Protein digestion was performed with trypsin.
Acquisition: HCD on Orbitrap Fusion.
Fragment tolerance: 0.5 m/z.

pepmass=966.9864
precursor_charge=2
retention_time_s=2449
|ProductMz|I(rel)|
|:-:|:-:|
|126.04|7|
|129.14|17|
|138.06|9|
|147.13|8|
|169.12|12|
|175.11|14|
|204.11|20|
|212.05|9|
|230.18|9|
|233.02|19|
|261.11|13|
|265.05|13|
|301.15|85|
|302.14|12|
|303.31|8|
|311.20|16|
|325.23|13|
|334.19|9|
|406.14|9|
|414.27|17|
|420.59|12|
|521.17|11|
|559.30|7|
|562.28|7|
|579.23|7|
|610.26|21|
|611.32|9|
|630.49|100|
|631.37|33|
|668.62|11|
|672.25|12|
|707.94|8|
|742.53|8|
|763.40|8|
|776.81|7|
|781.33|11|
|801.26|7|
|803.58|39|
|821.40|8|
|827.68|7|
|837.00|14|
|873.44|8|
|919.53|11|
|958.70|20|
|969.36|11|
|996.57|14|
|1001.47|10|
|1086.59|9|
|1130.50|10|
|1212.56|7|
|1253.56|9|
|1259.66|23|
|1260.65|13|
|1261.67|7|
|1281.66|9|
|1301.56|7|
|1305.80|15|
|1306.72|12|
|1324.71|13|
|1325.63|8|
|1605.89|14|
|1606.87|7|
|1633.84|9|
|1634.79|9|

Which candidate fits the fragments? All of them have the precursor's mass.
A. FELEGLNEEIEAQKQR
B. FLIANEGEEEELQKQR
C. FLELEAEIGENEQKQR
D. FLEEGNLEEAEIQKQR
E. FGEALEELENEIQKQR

Option D. Count of matched b and y ions: 8 for A, 8 for B, 6 for C, 12 for D and 10 for E.

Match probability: 99%
Assigned peaks:
y1 175.11
a2 233.02
b2 261.11
y3-NH3 414.27
y4 559.30
b6-H2O or y5 672.25
y12²⁺ 707.94
y13-H2O²⁺ 763.40
y6 801.26
b7 803.58
y14²⁺ 837.00
y8 1001.47
y9 1130.50